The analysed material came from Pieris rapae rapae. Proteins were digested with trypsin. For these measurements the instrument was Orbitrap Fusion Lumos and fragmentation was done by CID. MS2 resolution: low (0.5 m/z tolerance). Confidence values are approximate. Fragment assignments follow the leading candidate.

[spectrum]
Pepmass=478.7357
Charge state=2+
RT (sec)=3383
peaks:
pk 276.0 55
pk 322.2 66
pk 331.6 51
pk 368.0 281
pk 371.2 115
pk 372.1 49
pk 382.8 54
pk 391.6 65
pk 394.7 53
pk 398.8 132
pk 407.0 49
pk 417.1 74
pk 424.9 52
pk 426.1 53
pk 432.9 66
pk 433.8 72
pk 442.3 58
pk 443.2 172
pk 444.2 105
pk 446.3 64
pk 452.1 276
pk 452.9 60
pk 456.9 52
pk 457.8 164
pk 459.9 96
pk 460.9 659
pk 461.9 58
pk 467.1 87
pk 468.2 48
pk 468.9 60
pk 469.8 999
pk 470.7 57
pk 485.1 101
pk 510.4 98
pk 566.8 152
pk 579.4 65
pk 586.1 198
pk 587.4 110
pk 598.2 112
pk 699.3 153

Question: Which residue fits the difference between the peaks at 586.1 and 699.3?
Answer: The observed gap, 113.2, agrees with the residue mass of leucine or isoleucine (L/I), 113.1.

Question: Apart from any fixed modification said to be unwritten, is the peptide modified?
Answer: Yes, modified as follows: carbamidomethylation on C1.

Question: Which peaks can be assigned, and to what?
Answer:
322.2	y2
485.1	y3
586.1	y4
699.3	y5
398.8	y6(2+)
371.2	b3
467.1	y3-18
469.8	p-18(2+)

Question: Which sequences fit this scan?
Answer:
1. C[+57.0215]PITYFR, probability 99%